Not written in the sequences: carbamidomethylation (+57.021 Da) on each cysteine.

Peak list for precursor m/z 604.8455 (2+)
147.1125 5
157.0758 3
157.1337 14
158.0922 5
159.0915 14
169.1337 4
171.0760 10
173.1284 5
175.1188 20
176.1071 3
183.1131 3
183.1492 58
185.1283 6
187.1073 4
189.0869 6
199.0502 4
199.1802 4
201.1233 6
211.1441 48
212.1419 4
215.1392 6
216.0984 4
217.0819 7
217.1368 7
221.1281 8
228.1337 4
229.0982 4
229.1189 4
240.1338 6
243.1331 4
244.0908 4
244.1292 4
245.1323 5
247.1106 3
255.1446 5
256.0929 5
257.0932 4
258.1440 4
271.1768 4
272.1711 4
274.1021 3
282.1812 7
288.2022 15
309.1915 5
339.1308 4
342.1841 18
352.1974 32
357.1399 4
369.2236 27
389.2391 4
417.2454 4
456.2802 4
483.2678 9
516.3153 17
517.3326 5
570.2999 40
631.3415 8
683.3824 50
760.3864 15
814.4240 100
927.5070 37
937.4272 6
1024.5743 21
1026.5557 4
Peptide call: ALPLMISNPPR
ID confidence: 99%
PTMs: none
Formula: C54H93N15O14S
Bonds covered: 9 of 10
Species: Madurella mycetomatis
Neutral mass: 1207.676 Da
Ion assignments: 157.1337: a_2 | 158.0922: y_1-NH3 | 173.1284: int(IS-CO) | 175.1188: y_1 | 183.1131: int(IS-H2O) | 183.1492: int(LP-CO) | 185.1283: b_2 | 201.1233: int(IS) | 211.1441: int(LP) | 217.1368: int(LM-CO) | 245.1323: int(LM) | 255.1446: y_2-NH3 | 272.1711: y_2 | 282.1812: b_3 | 342.1841: int(PLM) | 352.1974: y_3-NH3 | 369.2236: y_3 | 483.2678: y_4 | 570.2999: y_5 | 683.3824: y_6 | 814.4240: y_7 | 927.5070: y_8

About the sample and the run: The sample analysed here came from Madurella mycetomatis. Sample conditions: strain: MM55; material: mycelia; treatment: iron limitation; time: 7 days; medium: iron-deplete yeast nitrogen base with glucose and glutamine, pH 6.5; extract: SDS lysate, FASP tryptic digest. Digest: trypsin. How were the spectra acquired? On Q Exactive, using HCD.